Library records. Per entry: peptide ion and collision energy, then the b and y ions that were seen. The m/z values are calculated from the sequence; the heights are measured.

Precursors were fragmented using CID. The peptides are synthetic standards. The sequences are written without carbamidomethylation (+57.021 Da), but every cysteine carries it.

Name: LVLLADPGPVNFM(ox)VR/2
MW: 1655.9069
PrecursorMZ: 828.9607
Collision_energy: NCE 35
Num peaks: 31
274.187 1 y2
326.244 4 b3
421.223 1 y3
439.328 6 b4
439.731 6 y7(2+)
468.242 1 y8(2+)
510.365 11 b5
516.768 8 y9(2+)
568.291 4 y4
574.282 5 y10(2+)
609.800 1 y11(2+)
625.392 39 b6
666.342 9 y12(2+)
682.334 9 y5
722.884 24 y13(2+)
772.419 6 y14(2+)
779.466 13 b8
781.403 3 y6
876.519 1 b9
878.455 10 y7
935.477 5 y8
975.587 9 b10
1032.530 100 y9
1089.630 3 b11
1147.556 30 y10
1218.594 16 y11
1236.699 2 b12
1331.678 1 y12
1383.734 1 b13
1444.762 1 y13
1482.802 1 b14

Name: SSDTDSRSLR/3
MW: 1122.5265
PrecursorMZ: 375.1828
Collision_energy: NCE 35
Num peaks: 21
175.071 19 b2
175.119 19 y1
266.172 1 y4(2+)
288.203 11 y2
290.098 2 b3
309.688 76 y5(2+)
367.201 15 y6(2+)
375.157 1 b7(2+)
375.235 1 y3
391.146 2 b4
417.725 12 y7(2+)
418.673 2 b8(2+)
475.215 100 b9(2+)
475.239 100 y8(2+)
506.173 16 b5
518.755 9 y9(2+)
531.336 1 y4
593.205 1 b6
618.368 1 y5
733.395 1 y6
834.443 1 y7

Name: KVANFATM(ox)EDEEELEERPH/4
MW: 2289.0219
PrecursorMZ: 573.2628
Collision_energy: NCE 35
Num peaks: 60
180.096 1 y4(3+)
205.119 2 y3(2+)
207.129 1 b4(2+)
223.110 1 y5(3+)
228.171 2 b2
253.130 4 y2
260.805 2 y6(3+)
269.640 7 y4(2+)
280.663 1 b5(2+)
299.208 2 b3
303.819 1 y7(3+)
316.182 19 b6(2+)
334.162 6 y5(2+)
346.833 3 y8(3+)
366.706 11 b7(2+)
390.704 19 y6(2+)
409.231 7 y3
413.251 7 b4
428.190 4 y10(3+)
440.223 8 b8(2+)
455.225 12 y7(2+)
471.204 4 y11(3+)
504.745 6 b9(2+)
519.746 20 y8(2+)
520.216 20 y12(3+)
538.273 25 y4
553.898 68 y13(3+)
560.319 48 b5
562.258 39 b10(2+)
577.577 1 y14(3+)
584.267 14 y9(2+)
626.600 11 y15(3+)
626.779 11 b11(2+)
631.356 21 b6
641.781 32 y10(2+)
664.614 5 y16(3+)
667.316 27 y5
679.974 4 b17(3+)
688.293 4 y17(3+)
691.301 1 b12(2+)
706.302 33 y11(2+)
712.325 15 b18(3+)
721.316 28 y18(3+)
732.404 15 b7
755.822 2 b13(2+)
779.820 59 y12(2+)
780.400 59 y6
812.364 2 b14(2+)
830.344 100 y13(2+)
865.862 5 y14(2+)
876.885 1 b15(2+)
879.439 2 b8
909.442 2 y7
939.397 1 y15(2+)
941.407 1 b16(2+)
996.418 1 y16(2+)
1008.482 1 b9
1038.485 1 y8
1081.471 1 y18(2+)
1123.509 1 b10

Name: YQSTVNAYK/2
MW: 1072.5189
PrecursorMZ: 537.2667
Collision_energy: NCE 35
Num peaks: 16
292.129 38 b2
310.176 2 y2
379.161 3 b3
381.213 2 y3
391.706 1 y7(2+)
455.735 4 y8(2+)
480.209 3 b4
495.256 5 y4
579.277 1 b5
594.325 3 y5
693.320 1 b6
695.372 8 y6
764.357 4 b7
782.404 100 y7
910.463 3 y8
927.421 1 b8

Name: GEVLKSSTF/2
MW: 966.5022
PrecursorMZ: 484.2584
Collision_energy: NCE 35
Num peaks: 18
166.086 16 y1
187.071 40 b2
267.134 8 y2
286.140 45 b3
351.195 1 b7(2+)
354.166 5 y3
391.226 53 y7(2+)
399.224 37 b4
401.719 2 b8(2+)
441.198 13 y4
455.748 2 y8(2+)
527.319 11 b5
569.293 60 y5
614.351 2 b6
682.377 100 y6
701.383 8 b7
781.445 83 y7
802.430 40 b8

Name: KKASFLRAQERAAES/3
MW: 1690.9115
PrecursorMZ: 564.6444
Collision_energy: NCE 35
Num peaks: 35
208.137 1 b4(2+)
235.092 1 y2
257.197 2 b2
267.138 1 y5(2+)
306.130 1 y3
328.234 1 b3
338.213 1 b6(2+)
377.167 1 y4
395.688 1 y7(2+)
415.266 1 b4
416.264 1 b7(2+)
431.207 1 y8(2+)
451.782 1 b8(2+)
509.257 2 y9(2+)
515.811 1 b9(2+)
533.268 3 y5
580.333 1 b10(2+)
639.333 5 y11(2+)
658.383 1 b11(2+)
662.310 1 y6
675.419 2 b6
682.849 15 y12(2+)
693.902 1 b12(2+)
718.368 97 y13(2+)
729.420 1 b13(2+)
782.416 100 y14(2+)
790.369 1 y7
793.942 3 b14(2+)
861.406 2 y8
902.557 1 b8
1017.507 1 y9
1030.616 1 b9
1159.658 1 b10
1315.759 1 b11
1364.692 1 y12

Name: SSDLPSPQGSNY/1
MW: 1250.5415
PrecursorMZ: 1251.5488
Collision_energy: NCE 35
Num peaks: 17
383.156 1 y3
403.182 1 b4
440.178 1 y4
500.235 1 b5
568.236 1 y5
587.267 1 b6
665.289 78 y6
684.320 1 b7
752.321 4 y7
812.378 6 b8
849.374 100 y8
869.400 3 b9
956.432 9 b10
962.458 16 y9
1070.475 14 b11
1077.485 4 y10
1164.517 1 y11

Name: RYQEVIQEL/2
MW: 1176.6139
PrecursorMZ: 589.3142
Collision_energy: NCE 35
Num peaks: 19
261.145 8 y2
289.140 1 b4(2+)
320.172 1 b2
338.674 1 b5(2+)
389.203 21 y3
395.216 5 b6(2+)
448.230 3 b3
459.246 5 b7(2+)
502.287 19 y4
523.767 100 b8(2+)
577.273 4 b4
601.356 2 y5
676.341 35 b5
730.398 2 y6
789.425 54 b6
858.457 1 y7
917.484 37 b7
1021.520 1 y8
1046.526 6 b8

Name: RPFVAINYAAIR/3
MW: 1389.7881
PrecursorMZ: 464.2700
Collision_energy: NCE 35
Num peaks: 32
175.119 6 y1
180.124 1 y3(2+)
201.118 1 b3(2+)
215.642 1 y4(2+)
254.161 3 b2
286.171 11 b5(2+)
288.203 18 y2
297.174 17 y5(2+)
342.713 32 b6(2+)
354.195 41 y6(2+)
359.240 73 y3
399.735 46 b7(2+)
401.230 5 b3
410.737 19 y7(2+)
430.277 81 y4
446.256 24 y8(2+)
481.266 100 b8(2+)
500.298 9 b4
516.785 65 b9(2+)
552.303 23 b10(2+)
569.324 3 y10(2+)
571.335 46 b5
593.341 47 y5
608.846 10 b11(2+)
684.419 28 b6
707.383 35 y6
798.462 20 b7
820.468 2 y7
891.505 1 y8
961.525 2 b8
990.573 1 y9
1103.600 1 b10

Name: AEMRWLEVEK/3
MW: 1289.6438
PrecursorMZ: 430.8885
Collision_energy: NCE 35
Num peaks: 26
147.113 1 y1
188.116 1 y3(2+)
201.087 15 b2
244.618 1 b4(2+)
252.637 1 y4(2+)
276.155 1 y2
309.179 1 y5(2+)
332.127 1 b3
337.658 1 b5(2+)
375.224 5 y3
394.200 9 b6(2+)
402.219 1 y6(2+)
458.721 3 b7(2+)
480.269 7 y7(2+)
488.229 1 b4
504.266 14 y4
508.255 1 b8(2+)
545.789 100 y8(2+)
572.776 1 b9(2+)
610.311 19 y9(2+)
617.350 3 y5
674.308 1 b5
787.392 1 b6
803.430 1 y6
916.435 1 b7
1015.503 1 b8

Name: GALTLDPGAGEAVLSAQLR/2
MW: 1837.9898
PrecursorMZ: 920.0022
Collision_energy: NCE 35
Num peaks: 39
288.203 1 y2
343.198 2 b4
416.262 2 y3
456.282 3 b5
487.299 4 y4
522.296 1 y10(2+)
557.814 1 y11(2+)
571.309 11 b6
574.331 13 y5
586.325 1 y12(2+)
634.852 12 y13(2+)
668.361 1 b7
687.415 15 y6
692.365 3 y14(2+)
725.383 2 b8
748.907 2 y15(2+)
786.483 6 y7
796.420 13 b9
799.431 5 y16(2+)
853.441 2 b10
855.973 4 y17(2+)
857.520 7 y8
891.491 1 y18(2+)
982.484 4 b11
986.563 3 y9
1043.584 21 y10
1053.521 4 b12
1114.621 4 y11
1152.589 9 b13
1171.643 4 y12
1265.674 9 b14
1268.696 100 y13
1352.706 3 b15
1383.723 28 y14
1423.743 2 b16
1496.807 3 y15
1551.801 1 b17
1597.854 1 y16
1664.885 2 b18

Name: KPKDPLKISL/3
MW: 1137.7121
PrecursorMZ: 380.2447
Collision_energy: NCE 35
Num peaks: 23
132.102 6 y1
177.629 1 b3(2+)
219.134 5 y2
235.142 27 b4(2+)
283.668 1 b5(2+)
287.202 1 y5(2+)
335.729 92 y6(2+)
340.211 8 b6(2+)
354.250 5 b3
393.242 3 y7(2+)
404.258 1 b7(2+)
457.289 3 y8(2+)
460.313 22 y4
469.277 11 b4
505.816 100 y9(2+)
566.330 1 b5
573.397 4 y5
670.450 39 y6
679.414 1 b6
785.477 3 y7
807.509 1 b7
913.572 1 y8
920.593 1 b8

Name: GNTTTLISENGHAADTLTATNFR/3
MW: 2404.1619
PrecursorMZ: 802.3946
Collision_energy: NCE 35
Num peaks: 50
269.143 1 y4(2+)
273.119 1 b3
322.187 5 y2
355.185 1 y6(2+)
374.167 2 b4
436.230 12 y3
462.251 2 y8(2+)
475.215 3 b5
537.278 36 y4
555.283 1 y10(2+)
588.299 12 b6
608.315 36 y5
613.294 3 b12(2+)
659.331 2 y12(2+)
684.331 35 b14(2+)
687.842 7 y13(2+)
701.383 15 b7
709.363 91 y6
741.845 8 b15(2+)
744.863 19 y14(2+)
788.415 9 b8
792.368 9 b16(2+)
809.384 5 y15(2+)
822.447 21 y7
848.910 52 b17(2+)
852.900 100 y16(2+)
899.434 39 b18(2+)
909.442 96 y17(2+)
917.457 9 b9
923.495 11 y8
934.953 20 b19(2+)
965.984 39 y18(2+)
985.477 11 b20(2+)
1016.508 42 y19(2+)
1031.500 1 b10
1038.521 15 y9
1042.498 20 b21(2+)
1067.032 43 y20(2+)
1088.522 3 b11
1109.559 4 y10
1116.032 4 b22(2+)
1174.578 1 y22(2+)
1180.596 2 y11
1225.581 1 b12
1296.618 2 b13
1317.655 1 y12
1367.655 1 b14
1374.676 1 y13
1482.682 2 b15
1583.730 1 b16

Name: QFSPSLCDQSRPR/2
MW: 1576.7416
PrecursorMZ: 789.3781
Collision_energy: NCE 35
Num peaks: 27
272.172 11 y2
276.134 7 b2
428.273 2 y3
459.714 7 y7(2+)
460.219 3 b4
515.305 6 y4
516.256 4 y8(2+)
547.251 5 b5
559.772 3 y9(2+)
608.299 25 y10(2+)
643.363 100 y5
651.815 16 y11(2+)
660.335 9 b6
702.322 9 b12(2+)
725.349 31 y12(2+)
758.390 37 y6
820.366 5 b7
918.421 14 y7
935.393 18 b8
1031.505 1 y8
1063.451 2 b9
1150.483 1 b10
1215.590 3 y10
1302.622 1 y11
1306.584 9 b11
1403.637 2 b12
1449.690 1 y12